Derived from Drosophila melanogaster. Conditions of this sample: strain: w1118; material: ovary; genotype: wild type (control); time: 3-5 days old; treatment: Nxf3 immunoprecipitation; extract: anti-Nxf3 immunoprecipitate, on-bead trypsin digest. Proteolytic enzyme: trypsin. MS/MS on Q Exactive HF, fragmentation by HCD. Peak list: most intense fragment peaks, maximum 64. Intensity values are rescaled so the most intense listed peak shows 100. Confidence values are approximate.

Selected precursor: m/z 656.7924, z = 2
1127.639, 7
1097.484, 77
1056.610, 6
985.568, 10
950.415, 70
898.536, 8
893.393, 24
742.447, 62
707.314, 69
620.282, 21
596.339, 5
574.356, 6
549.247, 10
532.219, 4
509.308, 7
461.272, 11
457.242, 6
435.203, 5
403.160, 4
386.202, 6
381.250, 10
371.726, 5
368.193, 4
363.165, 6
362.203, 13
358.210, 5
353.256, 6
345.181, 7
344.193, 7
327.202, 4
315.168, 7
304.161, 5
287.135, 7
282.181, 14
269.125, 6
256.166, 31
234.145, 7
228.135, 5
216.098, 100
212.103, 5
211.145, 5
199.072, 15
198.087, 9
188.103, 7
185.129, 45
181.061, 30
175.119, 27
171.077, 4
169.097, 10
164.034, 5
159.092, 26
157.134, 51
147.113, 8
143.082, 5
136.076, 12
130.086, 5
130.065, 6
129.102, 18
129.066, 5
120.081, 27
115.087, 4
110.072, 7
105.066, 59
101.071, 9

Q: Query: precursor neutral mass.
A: The calculation (m/z − 1.00728) × 2 returns 1311.570 Da.

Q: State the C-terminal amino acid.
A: Arginine, R.

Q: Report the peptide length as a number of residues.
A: It contains 11 residues.

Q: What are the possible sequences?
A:
#1 SQFGWSANMER 99%

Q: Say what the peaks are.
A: immonium Q at 101.071; immonium F at 120.081; immonium W at 159.092; y1 at 175.119; a2 at 188.103; b2-H2O at 198.087; b2-NH3 at 199.072; b2 at 216.098; y2-NH3 at 287.135; y2 at 304.161; b3 at 363.165; b4-NH3 at 403.160; y3 at 435.203; y4-NH3 at 532.219; y4 at 549.247; y5 at 620.282; y6 at 707.314; y7 at 893.393; y8 at 950.415; y9 at 1097.484

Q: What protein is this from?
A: Heat shock protein 83 (Hsp83, P02828), residues 587 to 597.